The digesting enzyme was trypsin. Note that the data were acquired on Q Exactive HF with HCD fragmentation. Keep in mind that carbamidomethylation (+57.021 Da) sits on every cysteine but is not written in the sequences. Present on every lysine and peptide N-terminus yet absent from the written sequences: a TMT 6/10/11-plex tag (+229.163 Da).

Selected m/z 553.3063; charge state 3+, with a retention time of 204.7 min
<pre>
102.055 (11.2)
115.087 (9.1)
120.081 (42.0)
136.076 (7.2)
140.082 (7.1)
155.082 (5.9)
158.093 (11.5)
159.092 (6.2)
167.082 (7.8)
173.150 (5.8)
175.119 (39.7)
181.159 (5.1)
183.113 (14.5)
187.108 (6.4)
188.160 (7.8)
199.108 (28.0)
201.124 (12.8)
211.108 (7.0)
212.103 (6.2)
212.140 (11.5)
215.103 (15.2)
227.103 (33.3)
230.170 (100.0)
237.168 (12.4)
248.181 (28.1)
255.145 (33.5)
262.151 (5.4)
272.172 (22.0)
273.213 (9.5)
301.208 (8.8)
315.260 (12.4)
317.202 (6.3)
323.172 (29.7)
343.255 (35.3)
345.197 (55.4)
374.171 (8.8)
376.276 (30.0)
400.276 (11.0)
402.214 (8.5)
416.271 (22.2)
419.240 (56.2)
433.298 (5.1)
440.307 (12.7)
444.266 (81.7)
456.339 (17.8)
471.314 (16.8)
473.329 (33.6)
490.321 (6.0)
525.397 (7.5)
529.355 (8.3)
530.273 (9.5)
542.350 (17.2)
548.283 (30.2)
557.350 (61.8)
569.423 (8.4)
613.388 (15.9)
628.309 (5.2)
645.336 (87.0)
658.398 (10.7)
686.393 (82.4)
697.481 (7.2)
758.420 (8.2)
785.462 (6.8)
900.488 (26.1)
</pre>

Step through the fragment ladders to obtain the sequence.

The precursor m/z of 553.3063 at charge 3+ translates to a neutral mass of 1656.897 Da.

y-ion series, C-terminus onward, starting at 19.018 (water plus a proton):
y1 175.119: +156.101 = R
y2 272.172: +97.053 = P
y3 419.240: +147.068 = F
y4 548.283: +129.043 = E
y5 645.336: +97.053 = P
y6 758.420: +113.084 = L/I
Beyond the last y ion, up to the whole peptide (MH+): 899.48 = a stretch of undetermined residues

b-ion ladder, read starting at the N-terminus, from a single proton (1.007):
b1 345.197: +344.190 = D with the terminal +229.16
b2 444.266: +99.069 = V
b3 557.350: +113.084 = L/I
b 900.488: +343.138 = a stretch of undetermined residues

Result: DVL{343.138}LPEFPR, incomplete where a mass is shown. L = Leu or Ile.

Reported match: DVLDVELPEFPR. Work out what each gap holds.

DVE weighs 343.138, for the gap of 343.138.
Whole peptide: calculated 1656.893 Da, measured 1656.897.

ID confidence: 99%
Fragment matches: {"imm E": 102.06, "imm F": 120.08, "y(1)-NH3": 158.09, "y(1)": 175.12, "internal-DV-CO": 187.11, "internal-PE-CO": 199.11, "internal-DV": 215.10, "internal-PE": 227.10, "whole tag": 230.17, "y(2)-NH3": 255.15, "y(2)": 272.17, "a(1)": 317.20, "y(5)²⁺": 323.17, "b(1)": 345.20, "internal-PEF": 374.17, "y(3)-NH3": 402.21, "a(2)": 416.27, "y(3)": 419.24, "b(2)": 444.27, "a(3)": 529.36, "y(4)-H2O": 530.27, "y(4)": 548.28, "b(3)": 557.35, "y(5)-NH3": 628.31, "y(5)": 645.34, "y(6)": 758.42, "b(6)": 900.49}